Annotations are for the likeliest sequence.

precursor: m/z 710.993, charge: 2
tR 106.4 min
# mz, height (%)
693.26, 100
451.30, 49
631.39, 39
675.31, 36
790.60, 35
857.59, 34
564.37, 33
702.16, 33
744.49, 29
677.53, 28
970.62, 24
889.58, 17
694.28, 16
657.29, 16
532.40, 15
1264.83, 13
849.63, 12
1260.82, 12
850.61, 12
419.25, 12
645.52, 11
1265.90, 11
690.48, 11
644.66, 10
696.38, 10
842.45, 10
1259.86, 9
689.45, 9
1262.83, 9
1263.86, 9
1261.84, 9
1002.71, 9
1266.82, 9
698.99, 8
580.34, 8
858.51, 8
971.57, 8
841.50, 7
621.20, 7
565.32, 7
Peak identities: {"y1 +K(tmtpro)": 451.30, "y2 +L": 564.37, "y3 +I": 677.53, "y4 +L": 790.60, "y5 +V": 889.58, "y6 +L": 1002.71, "b1 +(tmtpro)-N": 419.25, "b2 +L": 532.40, "b3 +V": 631.39, "b4 +L": 744.49, "b5 +I": 857.59, "b6 +L": 970.62, "p-H2O 2+": 702.16, "y2 M+1": 565.32, "b5 M+1": 858.51, "b6 M+1": 971.57}
Call: (tmtpro)-NLVLILK(tmtpro)
Estimated confidence: 0.99
Mods: a TMTpro tag on the N-terminus and a TMTpro tag on K7 | Formula: C55[13C]14H123N11[15N]4O15 | Explained intensity: 51% | Backbone bonds with an ion: 6 of 6 | From protein: Transforming growth factor beta receptor type 3 (Tgfbr3, P26342) | Precursor neutral mass: 1419.971 Da | Stretches of unproven order: none

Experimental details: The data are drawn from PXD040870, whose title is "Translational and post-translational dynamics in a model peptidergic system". The biological source of the sample is Rattus norvegicus. Experimental condition: strain: Sprague Dawley; material: supraoptic nucleus (neuronal cell bodies); group: treatments mixed within TMT plex: control and 48 h water deprivation; fraction: 13. The protease used was trypsin. Spectra were recorded on Orbitrap Fusion Lumos using CID fragmentation. MS2 resolution: low (0.5 m/z tolerance).